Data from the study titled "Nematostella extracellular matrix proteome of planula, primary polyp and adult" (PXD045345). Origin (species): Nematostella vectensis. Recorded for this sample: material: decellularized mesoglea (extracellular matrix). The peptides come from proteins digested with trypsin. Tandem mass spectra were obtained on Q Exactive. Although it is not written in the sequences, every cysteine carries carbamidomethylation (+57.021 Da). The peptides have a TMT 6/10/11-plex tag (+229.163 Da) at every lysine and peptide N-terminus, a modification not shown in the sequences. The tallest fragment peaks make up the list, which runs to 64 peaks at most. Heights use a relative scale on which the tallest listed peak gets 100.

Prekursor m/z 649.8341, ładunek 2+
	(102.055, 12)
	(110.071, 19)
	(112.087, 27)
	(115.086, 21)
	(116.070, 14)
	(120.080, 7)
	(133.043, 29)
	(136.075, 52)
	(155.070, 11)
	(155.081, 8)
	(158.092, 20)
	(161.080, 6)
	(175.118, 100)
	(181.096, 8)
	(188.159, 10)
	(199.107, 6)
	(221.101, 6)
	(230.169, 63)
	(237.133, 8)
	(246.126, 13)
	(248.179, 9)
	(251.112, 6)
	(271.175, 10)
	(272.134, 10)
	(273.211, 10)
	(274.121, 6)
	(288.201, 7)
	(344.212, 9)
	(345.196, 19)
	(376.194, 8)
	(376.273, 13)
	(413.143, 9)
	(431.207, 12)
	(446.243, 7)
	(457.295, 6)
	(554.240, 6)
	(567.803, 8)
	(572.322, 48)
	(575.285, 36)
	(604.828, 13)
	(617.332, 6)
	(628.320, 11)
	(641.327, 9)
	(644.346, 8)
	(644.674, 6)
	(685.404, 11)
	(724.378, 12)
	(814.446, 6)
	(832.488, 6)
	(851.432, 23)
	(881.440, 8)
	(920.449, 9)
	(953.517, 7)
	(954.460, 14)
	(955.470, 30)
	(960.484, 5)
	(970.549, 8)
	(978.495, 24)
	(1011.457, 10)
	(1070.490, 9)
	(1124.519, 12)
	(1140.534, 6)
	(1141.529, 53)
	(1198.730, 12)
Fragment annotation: 175.118 [y1+ +R]; 288.201 [y2+ +L]; 724.378 [y5+ +LYC]; 954.460 [y7+ +TE]; 345.196 [b1+ +D]; 446.243 [b2+ +T]; 575.285 [b3+ +E]; 851.432 [b5+ +LY]; 1011.457 [b6+ +C]; 158.092 [y1-NH3+]; 271.175 [y2-NH3+]; 431.207 [y3-NH3+]; 102.055 [imm(E)]; 112.087 [imm(R-NH3)]; 133.043 [imm(C(cam))]; 136.075 [imm(Y)]; 230.169 [tag ion]
ID: DTELYCLR
Certainty: 99%
Formula: C53[13C]4H92N13[15N]O18S; Calculated mass: 1297.6539 Da; Mass error: -0.2 ppm; Explained intensity: 46%; Protein match: LIM domain-containing protein (NEMVEDRAFT_v1g160257, A7RLT9); Protein positions: 188-195; Taxon: Nematostella vectensis; Measured neutral mass: 1297.654 Da; Stretches of unproven order: L4-Y5